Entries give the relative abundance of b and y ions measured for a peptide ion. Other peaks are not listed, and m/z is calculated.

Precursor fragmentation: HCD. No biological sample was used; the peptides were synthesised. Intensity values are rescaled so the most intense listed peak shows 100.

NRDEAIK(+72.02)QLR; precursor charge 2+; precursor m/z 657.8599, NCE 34
175.119 ... 83 [y1]
271.151 ... 19 [b2]
288.203 ... 9 [y2]
386.178 ... 34 [b3]
416.262 ... 15 [y3]
515.221 ... 28 [b4]
586.258 ... 12 [b5]
600.838 ... 14 [y9 2+]
616.378 ... 39 [y4]
699.342 ... 43 [b6]
729.462 ... 23 [y5]
800.499 ... 67 [y6]
899.458 ... 38 [b7]
929.541 ... 46 [y7]
1027.517 ... 39 [b8]
1044.568 ... 100 [y8]
1140.601 ... 31 [b9]

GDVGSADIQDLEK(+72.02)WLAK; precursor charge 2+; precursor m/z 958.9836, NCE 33
147.113 ... 41 [y1]
173.056 ... 18 [b2]
218.150 ... 75 [y2]
272.124 ... 36 [b3]
329.146 ... 32 [b4]
331.234 ... 71 [y3]
416.178 ... 24 [b5]
487.215 ... 19 [b6]
517.313 ... 100 [y4]
602.242 ... 32 [b7]
715.326 ... 18 [b8]
717.429 ... 56 [y5]
846.472 ... 40 [y6]
959.556 ... 42 [y7]
1074.583 ... 55 [y8]
1202.642 ... 50 [y9]
1315.726 ... 24 [y10]
1430.753 ... 27 [y11]
1501.790 ... 13 [y12]
1645.843 ... 7 [y14]

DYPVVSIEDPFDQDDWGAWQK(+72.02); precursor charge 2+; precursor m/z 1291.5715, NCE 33
279.098 ... 47 [b2]
376.150 ... 100 [b3]
475.219 ... 61 [b4]
574.287 ... 27 [b5]
661.319 ... 29 [b6]
661.330 ... 29 [y5]
847.410 ... 34 [y6]
962.437 ... 19 [y7]
1077.464 ... 12 [y8]
1205.522 ... 15 [y9]
1320.549 ... 9 [y10]
1564.670 ... 33 [y12]
1679.697 ... 6 [y13]